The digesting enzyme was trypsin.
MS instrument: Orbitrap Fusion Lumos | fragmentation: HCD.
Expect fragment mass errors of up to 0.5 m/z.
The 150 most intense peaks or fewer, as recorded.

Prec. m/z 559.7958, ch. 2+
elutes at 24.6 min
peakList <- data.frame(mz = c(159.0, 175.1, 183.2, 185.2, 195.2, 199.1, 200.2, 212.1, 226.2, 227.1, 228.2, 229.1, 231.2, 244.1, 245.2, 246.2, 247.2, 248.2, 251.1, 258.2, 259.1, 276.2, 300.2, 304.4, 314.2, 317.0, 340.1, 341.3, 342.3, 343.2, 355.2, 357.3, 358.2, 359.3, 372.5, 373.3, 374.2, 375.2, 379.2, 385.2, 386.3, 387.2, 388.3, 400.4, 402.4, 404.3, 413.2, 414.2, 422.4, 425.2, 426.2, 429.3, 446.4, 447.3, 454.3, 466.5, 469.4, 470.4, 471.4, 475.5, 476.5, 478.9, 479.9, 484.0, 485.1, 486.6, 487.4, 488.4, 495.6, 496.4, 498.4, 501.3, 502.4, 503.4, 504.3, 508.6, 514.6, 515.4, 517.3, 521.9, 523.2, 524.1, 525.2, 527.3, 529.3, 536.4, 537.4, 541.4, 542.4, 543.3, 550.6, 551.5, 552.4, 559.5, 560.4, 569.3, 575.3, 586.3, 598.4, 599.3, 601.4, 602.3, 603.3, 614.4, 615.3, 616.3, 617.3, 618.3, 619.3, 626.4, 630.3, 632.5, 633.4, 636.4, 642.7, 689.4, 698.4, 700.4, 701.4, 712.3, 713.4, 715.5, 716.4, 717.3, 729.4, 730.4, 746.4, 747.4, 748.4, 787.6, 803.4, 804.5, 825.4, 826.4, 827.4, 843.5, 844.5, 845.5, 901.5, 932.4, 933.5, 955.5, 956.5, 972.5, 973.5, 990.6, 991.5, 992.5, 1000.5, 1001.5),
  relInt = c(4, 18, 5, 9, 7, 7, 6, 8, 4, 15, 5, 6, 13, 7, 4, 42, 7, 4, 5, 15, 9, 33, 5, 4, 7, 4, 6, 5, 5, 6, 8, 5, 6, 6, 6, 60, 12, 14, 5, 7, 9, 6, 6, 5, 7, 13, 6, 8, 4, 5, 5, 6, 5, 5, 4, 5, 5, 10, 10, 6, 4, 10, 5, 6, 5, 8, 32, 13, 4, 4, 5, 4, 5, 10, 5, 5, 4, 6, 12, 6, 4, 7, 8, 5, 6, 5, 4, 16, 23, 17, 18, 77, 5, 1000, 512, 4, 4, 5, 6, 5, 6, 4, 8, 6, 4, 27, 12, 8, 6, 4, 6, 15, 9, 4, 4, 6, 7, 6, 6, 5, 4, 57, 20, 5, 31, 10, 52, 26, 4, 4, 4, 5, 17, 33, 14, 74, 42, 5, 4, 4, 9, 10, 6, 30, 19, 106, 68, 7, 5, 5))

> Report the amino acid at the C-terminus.
The residue is lysine (K).

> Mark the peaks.
373.3 y3, 487.4 y4, 616.3 y5, 715.5 y6, 843.5 y7, 990.6 y8, 404.3 b3, 503.4 b4, 632.5 b5, 746.4 b6, 972.5 b8, 355.2 y3-H2O, 698.4 y6-NH3, 386.3 b3-H2O, 614.4 b5-H2O, 729.4 b6-NH3, 955.5 b8-NH3, 374.2 y3 isotope, 488.4 y4 isotope, 617.3 y5 isotope, 716.4 y6 isotope, 730.4 b6-NH3 isotope, 747.4 b6 isotope, 844.5 y7 isotope, 956.5 b8-NH3 isotope, 973.5 b8 isotope, 991.5 y8 isotope

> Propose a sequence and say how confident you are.
KFQVENPEK [confident]

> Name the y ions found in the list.
y3, y4, y5, y6, y7 and y8.

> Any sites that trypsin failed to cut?
The number of missed sites is 1: after K1.

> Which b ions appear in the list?
b3, b4, b5, b6 and b8.

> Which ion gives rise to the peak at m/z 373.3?
That peak, m/z 373.3, is y3: the last 3 residues (PEK), charge 1+.